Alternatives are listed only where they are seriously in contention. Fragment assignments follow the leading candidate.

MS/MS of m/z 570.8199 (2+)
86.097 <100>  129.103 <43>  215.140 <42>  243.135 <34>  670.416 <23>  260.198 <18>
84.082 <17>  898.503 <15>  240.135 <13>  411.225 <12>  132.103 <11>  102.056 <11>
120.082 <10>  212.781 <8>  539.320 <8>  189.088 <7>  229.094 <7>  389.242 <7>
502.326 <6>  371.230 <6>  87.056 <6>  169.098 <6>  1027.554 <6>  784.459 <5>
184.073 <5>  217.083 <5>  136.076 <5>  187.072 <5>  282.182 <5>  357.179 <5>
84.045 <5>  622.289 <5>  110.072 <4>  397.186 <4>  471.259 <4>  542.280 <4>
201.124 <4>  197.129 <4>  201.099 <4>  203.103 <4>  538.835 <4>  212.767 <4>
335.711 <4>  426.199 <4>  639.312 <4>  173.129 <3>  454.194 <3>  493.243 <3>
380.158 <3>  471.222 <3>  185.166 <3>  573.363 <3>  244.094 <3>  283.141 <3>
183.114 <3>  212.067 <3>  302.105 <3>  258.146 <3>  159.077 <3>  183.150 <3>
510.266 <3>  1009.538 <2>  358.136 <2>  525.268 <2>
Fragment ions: 132.103 y1 | 260.198 y2 | 389.242 y3 | 502.326 y4 | 573.363 y5 | 670.416 y6 | 335.711 y6(2+) | 784.459 y7 | 898.503 y8 | 1027.554 y9 | 243.135 b2 | 357.179 b3 | 471.222 b4 | 639.312 b6 | 1009.538 b9 | 371.230 y3-H2O | 454.194 b4-NH3 | 622.289 b6-NH3 | 215.140 a2 | 169.098 internal PA | 201.099 internal NN-CO | 229.094 internal NN | 240.135 internal EK-H2O | 244.094 internal EN | 258.146 internal EK | 282.182 internal PAL | 283.141 internal NPA | 358.136 internal ENN | 397.186 internal NNPA | 411.225 internal PALE | 539.320 internal PALEK | 84.045 Imm-E-H2O | 84.082 Imm-K-NH3 | 86.097 Imm-L/I | 87.056 Imm-N | 102.056 Imm-E
Peptide matches:
#1 LENNPALEKL - confident, 99%
PTMs: none | Chemical formula: C50H85N13O17 | Precursor error: +5.8 ppm | Matched intensity: 73% | Measured neutral mass: 1139.625 Da | Residues the ladder does not order: none

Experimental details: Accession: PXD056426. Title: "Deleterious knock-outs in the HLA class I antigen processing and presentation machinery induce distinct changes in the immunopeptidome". Source species: Homo sapiens. Experimental condition: strain: HAP1; material: cultured cells; extract: HLA class I immunopeptides (W6/32 immunoprecipitation). Enzyme: none (no digestion step). The measurements used Q Exactive HF as the mass spectrometer and HCD for fragmentation.